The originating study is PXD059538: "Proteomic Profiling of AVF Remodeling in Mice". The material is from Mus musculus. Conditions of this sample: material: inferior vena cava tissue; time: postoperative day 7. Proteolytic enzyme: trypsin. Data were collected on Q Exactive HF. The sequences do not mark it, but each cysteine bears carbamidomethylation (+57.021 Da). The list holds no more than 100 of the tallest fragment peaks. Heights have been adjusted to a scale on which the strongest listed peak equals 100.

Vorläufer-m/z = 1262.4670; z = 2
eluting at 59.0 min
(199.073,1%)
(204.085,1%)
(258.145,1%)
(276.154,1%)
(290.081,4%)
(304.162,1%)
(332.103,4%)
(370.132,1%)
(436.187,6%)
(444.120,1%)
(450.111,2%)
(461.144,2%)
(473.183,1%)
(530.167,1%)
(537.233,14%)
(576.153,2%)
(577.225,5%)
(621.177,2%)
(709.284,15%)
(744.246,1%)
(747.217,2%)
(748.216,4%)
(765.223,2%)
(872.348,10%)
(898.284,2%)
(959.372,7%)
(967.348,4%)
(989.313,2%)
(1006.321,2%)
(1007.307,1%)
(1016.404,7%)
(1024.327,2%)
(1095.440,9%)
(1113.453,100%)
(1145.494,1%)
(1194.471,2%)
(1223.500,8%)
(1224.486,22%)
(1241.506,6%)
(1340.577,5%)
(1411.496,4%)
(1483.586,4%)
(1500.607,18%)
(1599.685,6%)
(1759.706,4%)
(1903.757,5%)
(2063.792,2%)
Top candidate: GNCECGSCVCVQPGSYGDTCEK (0.99)
PTMs: only the fixed ones
Monoisotopic mass: 2522.9229 Da
Precursor mass error: -1.4 ppm
Bonds covered: 16 of 21
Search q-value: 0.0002
Neutral mass: 2522.919 Da
Interpreted peaks:
- y10, 1113.453
- y11-NH3, 1224.486
- y13, 1500.607
- y6, 709.284
- y4, 537.233
- y7, 872.348
- y10-H2O, 1095.440
- y11-H2O, 1223.500
- y8, 959.372
- y9, 1016.404
- y3, 436.187
- y14, 1599.685
- y11, 1241.506
- y17, 1903.757
- y12, 1340.577
- int(PGSYGD), 577.225
- b3, 332.103
- y15, 1759.706
- y13-NH3, 1483.586
- b7-NH3, 748.216
- b12, 1411.496
- int(CE), 290.081
- b5, 621.177
- b7, 765.223
- b4, 461.144
- int(CEC), 450.111
- b7-H2O, 747.217
- b9-H2O, 1006.321
- y18, 2063.792
- b9, 1024.327
- y2-H2O, 258.145
- b9-NH3, 1007.307
- b4-NH3, 444.120
- y2, 276.154